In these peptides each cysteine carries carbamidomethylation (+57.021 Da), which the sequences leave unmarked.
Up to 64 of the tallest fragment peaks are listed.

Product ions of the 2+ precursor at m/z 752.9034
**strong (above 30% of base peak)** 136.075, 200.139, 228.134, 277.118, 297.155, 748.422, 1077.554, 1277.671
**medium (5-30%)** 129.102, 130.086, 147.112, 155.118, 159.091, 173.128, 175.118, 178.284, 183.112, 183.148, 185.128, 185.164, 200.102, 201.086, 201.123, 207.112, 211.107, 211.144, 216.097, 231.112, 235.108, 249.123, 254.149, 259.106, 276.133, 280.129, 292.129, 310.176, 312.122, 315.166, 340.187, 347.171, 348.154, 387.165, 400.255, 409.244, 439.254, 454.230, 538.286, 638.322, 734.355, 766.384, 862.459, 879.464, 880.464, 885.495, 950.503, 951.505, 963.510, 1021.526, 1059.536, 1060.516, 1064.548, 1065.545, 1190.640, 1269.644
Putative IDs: {"NLSINTNPLEVYK": "99%"}
Modified residues: none
Molecular formula: C67H109N17O22
Calculated mass: 1503.7933 Da
Error: -0.7 ppm
Share of listed intensity explained: 63%
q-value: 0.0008
Order not fixed by the main ion series: N1-L2, P8-L9
Matched peaks: 129.102 y1-H2O, 130.086 y1-NH3, 136.075 immonium Y, 147.112 y1, 173.128 internal LS-CO, 183.112 internal LS-H2O, 183.148 internal PL-CO, 200.139 a2, 201.123 internal LS, 211.107 b2-NH3, 211.144 internal PL, 216.097 internal NT, 228.134 b2, 297.155 b3-H2O, 310.176 y2, 315.166 b3, 340.187 internal PLE, 409.244 y3, 439.254 internal PLEV, 454.230 internal NPLE, 538.286 y4, 748.422 y6, 862.459 y7, 963.510 y8, 1059.536 y9-H2O, 1077.554 y9, 1190.640 y10, 1277.671 y11

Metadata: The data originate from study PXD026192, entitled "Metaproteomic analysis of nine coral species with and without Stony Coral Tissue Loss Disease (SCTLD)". The sample: organism: Meandrina meandrites; material: coral nubbin (tissue with skeleton). Digestion enzyme: trypsin. The instrument used was Orbitrap Fusion Lumos.